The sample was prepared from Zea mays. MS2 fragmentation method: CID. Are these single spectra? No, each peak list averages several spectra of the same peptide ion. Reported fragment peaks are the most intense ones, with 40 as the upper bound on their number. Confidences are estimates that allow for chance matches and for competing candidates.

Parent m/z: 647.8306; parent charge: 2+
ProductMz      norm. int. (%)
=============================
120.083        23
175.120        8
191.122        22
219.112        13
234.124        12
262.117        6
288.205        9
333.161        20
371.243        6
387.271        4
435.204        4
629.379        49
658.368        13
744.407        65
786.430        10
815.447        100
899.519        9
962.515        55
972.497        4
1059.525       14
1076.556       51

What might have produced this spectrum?
AFNFADNQVLR (0.99)

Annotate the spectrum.
120.083,imm. F
175.120,y1
191.122,a2
219.112,b2
234.124,internal FN-CO
262.117,internal FN
288.205,y2
333.161,b3
387.271,y3
629.379,y5
744.407,y6
815.447,y7
962.515,y8
1059.525,y9-NH3
1076.556,y9

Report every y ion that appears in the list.
y1, y2, y3, y5, y6, y7, y8 and y9.

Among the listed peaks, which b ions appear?
b2 and b3.

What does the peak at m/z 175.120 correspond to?
m/z 175.120 = y1; the last residue (R), charge 1+.